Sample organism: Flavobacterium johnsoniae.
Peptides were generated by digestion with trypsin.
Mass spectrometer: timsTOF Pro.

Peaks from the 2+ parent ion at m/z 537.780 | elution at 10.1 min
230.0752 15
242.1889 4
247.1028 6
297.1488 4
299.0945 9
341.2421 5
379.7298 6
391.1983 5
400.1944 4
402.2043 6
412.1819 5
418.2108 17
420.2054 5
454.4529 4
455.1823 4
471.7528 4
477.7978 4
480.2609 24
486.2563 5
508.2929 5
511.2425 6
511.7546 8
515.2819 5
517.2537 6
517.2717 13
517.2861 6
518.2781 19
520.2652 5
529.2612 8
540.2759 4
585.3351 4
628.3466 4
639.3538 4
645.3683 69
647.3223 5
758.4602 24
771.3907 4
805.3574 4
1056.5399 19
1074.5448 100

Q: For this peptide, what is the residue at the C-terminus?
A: R = arginine.

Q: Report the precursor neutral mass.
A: Subtract 1.00728 from the m/z and multiply the result by 2: 1073.545 Da.

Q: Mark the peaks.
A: 418.2108: y3 +NER, 517.2717: y4 +V, 645.3683: y5 +K, 758.4602: y6 +I, 379.7298: y6 2+, 480.2609: y8 2+ +NS, 230.0752: b2 +DN, 771.3907: b7, 400.1944: y3-H2O, 628.3466: y5-NH3, 471.7528: y8-NH3 2+, 299.0945: b3-H2O, 412.1819: b4-H2O, 540.2759: b5-H2O, 639.3538: b6-H2O, 529.2612: prec-NH3 2+

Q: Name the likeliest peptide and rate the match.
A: DNSIKVNER
Confidence in the match: confident

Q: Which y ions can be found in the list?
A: y3, y4, y5, y6 and y8.

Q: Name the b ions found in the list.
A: b2 and b7.

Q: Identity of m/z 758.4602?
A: That peak, m/z 758.4602, is y6: the last 6 residues (IKVNER), charge 1+.

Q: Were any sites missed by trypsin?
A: missed=1; after K5.